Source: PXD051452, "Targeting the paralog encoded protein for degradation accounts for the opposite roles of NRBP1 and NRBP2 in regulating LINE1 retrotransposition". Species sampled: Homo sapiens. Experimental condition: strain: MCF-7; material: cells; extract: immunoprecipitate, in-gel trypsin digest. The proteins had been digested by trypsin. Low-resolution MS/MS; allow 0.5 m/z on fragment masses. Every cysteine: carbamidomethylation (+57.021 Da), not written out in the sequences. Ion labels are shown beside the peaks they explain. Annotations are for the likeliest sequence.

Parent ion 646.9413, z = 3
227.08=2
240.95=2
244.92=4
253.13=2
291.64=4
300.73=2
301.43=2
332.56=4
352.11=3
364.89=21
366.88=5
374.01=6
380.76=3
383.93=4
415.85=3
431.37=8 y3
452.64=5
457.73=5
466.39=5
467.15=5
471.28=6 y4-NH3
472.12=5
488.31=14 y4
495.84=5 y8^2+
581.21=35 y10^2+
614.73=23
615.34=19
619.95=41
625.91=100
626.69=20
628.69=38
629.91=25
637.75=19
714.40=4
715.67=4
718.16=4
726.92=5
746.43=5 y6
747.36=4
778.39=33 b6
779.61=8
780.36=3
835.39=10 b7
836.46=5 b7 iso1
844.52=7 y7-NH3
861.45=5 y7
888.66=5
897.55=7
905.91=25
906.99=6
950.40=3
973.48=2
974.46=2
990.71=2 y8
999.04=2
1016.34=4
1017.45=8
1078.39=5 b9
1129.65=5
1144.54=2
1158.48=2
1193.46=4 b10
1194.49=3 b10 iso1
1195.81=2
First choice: M[Oxidation]ERETN[Deamidated]GNEDEEGRQK
Estimated confidence: secure, 98%
Not ruled out: none in contention
Modified residues: oxidation on M1 and deamidation on N6
Monoisotopic mass: 1937.8021 Da
Bond coverage: 7 of 15
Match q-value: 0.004
Protein: Probable ATP-dependent RNA helicase DDX23 (DDX23, Q9BUQ8)
Protein positions: 221-236
Order not fixed by the main ion series: M1-N6, R14-K16